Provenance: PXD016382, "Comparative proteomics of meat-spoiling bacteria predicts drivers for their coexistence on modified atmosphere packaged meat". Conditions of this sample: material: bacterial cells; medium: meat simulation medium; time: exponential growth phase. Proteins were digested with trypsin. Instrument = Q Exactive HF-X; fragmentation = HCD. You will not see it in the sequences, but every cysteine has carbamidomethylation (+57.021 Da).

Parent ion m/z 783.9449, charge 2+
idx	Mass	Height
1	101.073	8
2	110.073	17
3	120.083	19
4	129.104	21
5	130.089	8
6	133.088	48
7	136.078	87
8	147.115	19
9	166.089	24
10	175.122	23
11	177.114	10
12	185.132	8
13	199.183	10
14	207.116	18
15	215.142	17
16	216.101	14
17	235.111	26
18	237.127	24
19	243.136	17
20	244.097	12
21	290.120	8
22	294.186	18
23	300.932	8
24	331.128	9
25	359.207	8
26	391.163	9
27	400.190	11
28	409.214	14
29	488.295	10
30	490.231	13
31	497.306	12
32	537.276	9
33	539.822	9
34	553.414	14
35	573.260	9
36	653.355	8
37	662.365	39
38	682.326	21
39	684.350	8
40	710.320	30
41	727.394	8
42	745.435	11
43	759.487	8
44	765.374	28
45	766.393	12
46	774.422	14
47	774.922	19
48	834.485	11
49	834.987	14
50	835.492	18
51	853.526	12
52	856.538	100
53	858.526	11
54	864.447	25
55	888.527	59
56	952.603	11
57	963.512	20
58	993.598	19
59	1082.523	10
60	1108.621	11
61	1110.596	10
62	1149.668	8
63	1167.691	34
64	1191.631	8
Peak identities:
120.083 imm(F)
136.078 imm(Y)
166.089 y1
216.101 int GSA
237.127 y2
244.097 int DGA
400.190 y3
539.822 b12-18^2
553.414 b5
853.526 b9
952.603 b10
1167.691 b13
Candidate: KVILVGDGAVGSAYAF (0.85)
PTMs: none
Elemental formula: C73H115N17O21
Monoisotopic mass: 1565.8453 Da
Mass error: +19.1 ppm
Protein's organism: Brochothrix thermosphacta
Cleavage: one end was not made by the enzyme